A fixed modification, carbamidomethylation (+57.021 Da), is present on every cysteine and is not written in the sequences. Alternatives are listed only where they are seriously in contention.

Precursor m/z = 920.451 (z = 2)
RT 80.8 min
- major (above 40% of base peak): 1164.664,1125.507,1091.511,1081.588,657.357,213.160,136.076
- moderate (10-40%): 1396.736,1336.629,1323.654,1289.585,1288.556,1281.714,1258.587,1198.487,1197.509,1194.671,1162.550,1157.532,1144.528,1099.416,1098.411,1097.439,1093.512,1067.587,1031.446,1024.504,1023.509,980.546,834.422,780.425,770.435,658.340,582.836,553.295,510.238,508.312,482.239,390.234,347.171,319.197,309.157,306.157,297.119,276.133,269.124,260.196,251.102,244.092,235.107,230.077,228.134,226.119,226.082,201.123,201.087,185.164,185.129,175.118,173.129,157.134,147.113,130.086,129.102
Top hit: ENAEDSLTSLNLYAATK (99%)
PTMs: none
Calculated monoisotopic mass: 1838.8898 Da
Matched intensity: 29%
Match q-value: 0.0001
From protein: Intraflagellar transport protein 56 (GL50803_0016375, A8BS40)
Protein's organism: Giardia intestinalis
Neutral mass: 1838.887 Da
Residues whose order the peaks leave open: E1-N2, A3-E4, S9-L10, N11-L12, A15-T16
Labelled peaks:
y1	147.113
y3	319.197
y4	390.234
y5	553.295
y7	780.425
y9	980.546
y10	1081.588
y11	1194.671
y12	1281.714
y13	1396.736
b2	244.092
y1-H2O	129.102
y1-NH3	130.086
b2-H2O	226.082
b3-H2O	297.119
imm Y	136.076

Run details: The sample derives from Giardia lamblia ATCC 50803. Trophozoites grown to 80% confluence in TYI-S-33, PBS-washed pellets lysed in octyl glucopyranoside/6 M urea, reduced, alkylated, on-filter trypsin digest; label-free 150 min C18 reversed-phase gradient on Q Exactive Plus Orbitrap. Sample details: material: trophozoite cells; medium: TYI-S-33; strain: WB-C6; genotype: parental, metronidazole sensitive. The proteins had been digested by trypsin. Spectra were acquired by HCD fragmentation; the instrument was Q Exactive Plus.